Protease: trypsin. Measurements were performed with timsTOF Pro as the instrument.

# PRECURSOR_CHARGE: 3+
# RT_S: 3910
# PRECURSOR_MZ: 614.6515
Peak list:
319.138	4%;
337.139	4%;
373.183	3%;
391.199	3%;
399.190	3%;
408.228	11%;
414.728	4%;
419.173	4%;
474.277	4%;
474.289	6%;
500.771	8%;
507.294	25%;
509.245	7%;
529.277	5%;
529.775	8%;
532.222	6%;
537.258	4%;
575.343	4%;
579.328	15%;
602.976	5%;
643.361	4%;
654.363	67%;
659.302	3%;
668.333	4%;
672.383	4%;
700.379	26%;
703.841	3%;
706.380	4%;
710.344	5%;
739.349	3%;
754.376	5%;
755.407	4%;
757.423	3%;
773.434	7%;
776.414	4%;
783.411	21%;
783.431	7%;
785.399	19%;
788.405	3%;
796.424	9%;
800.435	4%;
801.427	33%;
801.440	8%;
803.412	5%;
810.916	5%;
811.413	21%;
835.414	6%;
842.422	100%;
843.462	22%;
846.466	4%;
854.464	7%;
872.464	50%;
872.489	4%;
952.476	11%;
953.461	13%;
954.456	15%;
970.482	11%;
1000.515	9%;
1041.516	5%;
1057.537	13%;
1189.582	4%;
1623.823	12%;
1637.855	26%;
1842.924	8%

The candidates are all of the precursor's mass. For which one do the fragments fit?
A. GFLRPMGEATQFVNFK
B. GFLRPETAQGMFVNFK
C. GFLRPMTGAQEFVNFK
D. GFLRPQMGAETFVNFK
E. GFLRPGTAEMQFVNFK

Which one? B, GFLRPETAQGMFVNFK. For the b and y ions, the match counts are 6 for A, 17 for B, 8 for C, 7 for D and 7 for E.

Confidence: 99%
Peak identities: 408.228: y3, 507.294: y4, 654.363: y5, 785.399: y6, 842.422: y7, 970.482: y8, 1041.516: y9, 1637.855: y14, 474.277: b4, 700.379: b6, 801.427: b7, 872.464: b8, 1000.515: b9, 500.771: b9(2+), 1057.537: b10, 529.277: b10(2+), 668.333: b12(2+), 391.199: y3-NH3, 953.461: y8-NH3, 754.376: y13-NH3(2+), 810.916: y14-NH3(2+), 783.411: b7-H2O, 854.464: b8-H2O, 672.383: a6, 773.434: a7, 399.190: internal-PETA, 954.456: y8-NH3+i